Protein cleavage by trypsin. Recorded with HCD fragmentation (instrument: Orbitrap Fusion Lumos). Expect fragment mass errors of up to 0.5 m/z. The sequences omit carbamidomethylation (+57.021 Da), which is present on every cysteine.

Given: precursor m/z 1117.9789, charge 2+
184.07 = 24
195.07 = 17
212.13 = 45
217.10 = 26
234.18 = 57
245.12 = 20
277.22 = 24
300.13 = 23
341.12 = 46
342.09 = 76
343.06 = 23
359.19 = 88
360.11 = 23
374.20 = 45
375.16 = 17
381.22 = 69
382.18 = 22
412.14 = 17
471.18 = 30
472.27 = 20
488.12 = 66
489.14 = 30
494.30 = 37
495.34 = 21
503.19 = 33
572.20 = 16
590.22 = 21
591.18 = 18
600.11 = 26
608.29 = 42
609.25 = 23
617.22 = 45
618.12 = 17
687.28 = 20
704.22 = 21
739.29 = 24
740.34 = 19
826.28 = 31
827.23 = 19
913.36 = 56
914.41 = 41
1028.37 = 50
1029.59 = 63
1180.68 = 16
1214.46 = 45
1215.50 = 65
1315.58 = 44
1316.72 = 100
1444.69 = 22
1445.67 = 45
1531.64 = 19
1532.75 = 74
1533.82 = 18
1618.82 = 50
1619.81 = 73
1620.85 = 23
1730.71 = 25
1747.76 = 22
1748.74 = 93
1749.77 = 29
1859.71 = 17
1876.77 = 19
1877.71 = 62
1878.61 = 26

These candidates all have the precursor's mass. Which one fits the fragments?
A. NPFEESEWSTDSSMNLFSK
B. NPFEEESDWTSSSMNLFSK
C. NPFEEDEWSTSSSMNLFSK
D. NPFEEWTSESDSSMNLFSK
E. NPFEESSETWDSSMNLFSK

Best fit: E
The counts of b and y ions that match are 18 for A, 14 for B, 14 for C, 15 for D and 20 for E.

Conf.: 0.99
Explained peaks:
m/z 234.18: y2
m/z 381.22: y3
m/z 494.30: y4
m/z 608.29: y5
m/z 739.29: y6
m/z 826.28: y7
m/z 913.36: y8
m/z 1028.37: y9
m/z 1214.46: y10
m/z 1315.58: y11
m/z 1444.69: y12
m/z 1531.64: y13
m/z 1618.82: y14
m/z 1747.76: y15
m/z 1876.77: y16
m/z 212.13: b2
m/z 359.19: b3
m/z 488.12: b4
m/z 617.22: b5
m/z 704.22: b6
m/z 217.10: y2-NH3
m/z 590.22: y5-H2O
m/z 1730.71: y15-NH3
m/z 1859.71: y16-NH3
m/z 195.07: b2-NH3
m/z 341.12: b3-H2O
m/z 342.09: b3-NH3
m/z 471.18: b4-NH3
m/z 600.11: b5-NH3
m/z 687.28: b6-NH3
m/z 184.07: a2
m/z 360.11: b3 isotope
m/z 382.18: y3 isotope
m/z 618.12: b5 isotope
m/z 827.23: y7 isotope
m/z 914.41: y8 isotope